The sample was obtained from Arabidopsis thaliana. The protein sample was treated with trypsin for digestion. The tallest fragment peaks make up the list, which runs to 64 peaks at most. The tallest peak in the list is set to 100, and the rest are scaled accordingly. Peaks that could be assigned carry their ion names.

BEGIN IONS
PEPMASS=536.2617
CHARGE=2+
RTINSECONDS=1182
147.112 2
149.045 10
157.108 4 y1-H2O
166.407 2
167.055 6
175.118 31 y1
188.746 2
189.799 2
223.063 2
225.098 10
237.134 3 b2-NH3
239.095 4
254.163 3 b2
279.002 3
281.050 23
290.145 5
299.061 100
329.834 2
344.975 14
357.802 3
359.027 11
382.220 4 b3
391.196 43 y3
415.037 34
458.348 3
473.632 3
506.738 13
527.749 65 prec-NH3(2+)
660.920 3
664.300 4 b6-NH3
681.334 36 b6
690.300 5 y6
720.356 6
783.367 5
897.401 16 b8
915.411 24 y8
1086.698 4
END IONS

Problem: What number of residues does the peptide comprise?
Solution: Length: 9 residues.

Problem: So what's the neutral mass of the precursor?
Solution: Mass (neutral) 1070.509 Da, computed as (m/z − 1.00728) × 2.

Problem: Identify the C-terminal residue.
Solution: Arginine, i.e. R.

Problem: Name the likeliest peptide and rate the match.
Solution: RPQPSDSER
Posterior probability: 0.98

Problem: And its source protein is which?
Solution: Similarity to transcription regulator (Q9FK48), residues 747 to 755 (other genes whose proteins hold it: 5).

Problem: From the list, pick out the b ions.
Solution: b2, b3, b6 and b8.

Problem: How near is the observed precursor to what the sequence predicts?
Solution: With a calculated m/z of 536.2625, the error comes to -1.5 ppm.